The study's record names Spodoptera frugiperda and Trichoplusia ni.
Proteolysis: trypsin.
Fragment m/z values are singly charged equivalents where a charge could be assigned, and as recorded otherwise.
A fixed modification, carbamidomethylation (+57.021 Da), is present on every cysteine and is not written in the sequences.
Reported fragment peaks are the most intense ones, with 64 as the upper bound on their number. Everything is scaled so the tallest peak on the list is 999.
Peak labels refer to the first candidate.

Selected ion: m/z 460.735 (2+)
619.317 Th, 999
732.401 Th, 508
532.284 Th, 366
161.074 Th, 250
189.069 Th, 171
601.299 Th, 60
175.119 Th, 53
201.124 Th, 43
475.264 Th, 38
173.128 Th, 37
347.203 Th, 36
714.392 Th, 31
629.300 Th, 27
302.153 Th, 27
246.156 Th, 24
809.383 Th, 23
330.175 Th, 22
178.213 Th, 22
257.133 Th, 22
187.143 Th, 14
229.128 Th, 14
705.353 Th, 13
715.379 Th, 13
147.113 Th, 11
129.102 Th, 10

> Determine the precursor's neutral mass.
Take the m/z, subtract 1.00728, multiply what remains by 2, and you get 919.455 Da.

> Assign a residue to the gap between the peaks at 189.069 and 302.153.
The spacing comes out at 113.084. That corresponds to leucine or isoleucine (L/I), residue mass 113.084.

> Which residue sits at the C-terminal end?
Arginine, R.

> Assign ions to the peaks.
175.119  y1
246.156  y2
347.203  y3
475.264  y4
532.284  y5
619.317  y6
732.401  y7
189.069  b2
302.153  b3
229.128  y2-NH3
330.175  y3-NH3
714.392  y7-H2O
715.379  y7-NH3
161.074  a2
173.128  int LS-CO
201.124  int LS

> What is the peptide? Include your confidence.
GMLSGQTAR
Confidence: 99%
Lower-ranked matches: none found

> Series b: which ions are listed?
b2 and b3.

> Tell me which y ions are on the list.
y1, y2, y3, y4, y5, y6 and y7.

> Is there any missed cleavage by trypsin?
Zero.